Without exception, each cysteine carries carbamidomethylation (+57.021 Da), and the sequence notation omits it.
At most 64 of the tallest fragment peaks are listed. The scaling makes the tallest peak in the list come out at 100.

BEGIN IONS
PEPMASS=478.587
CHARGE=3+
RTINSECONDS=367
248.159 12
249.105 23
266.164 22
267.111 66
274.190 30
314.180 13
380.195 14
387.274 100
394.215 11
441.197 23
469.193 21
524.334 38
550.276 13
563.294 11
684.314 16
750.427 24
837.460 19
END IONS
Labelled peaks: int HK = 266.164 | int EH = 267.111 | y2 = 274.190 | int EHL = 380.195 | y3 = 387.274 | a4 = 441.197 | b4 = 469.193 | y4 = 524.334 | b6 = 684.314 | y6 = 750.427 | y7 = 837.460
Best hit: AMEHKSPEHLVR
How sure: confident, 99%
Other contenders: n/a
Modified residues: none
Formula: C61H100N20O18S
Calculated mass: 1432.7245 Da
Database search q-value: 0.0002

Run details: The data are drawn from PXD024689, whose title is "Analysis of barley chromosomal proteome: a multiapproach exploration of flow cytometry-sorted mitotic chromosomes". Derived from Hordeum vulgare. Sample details: strain: Morex. Proteins were cut into peptides with trypsin. Source instrument: maXis.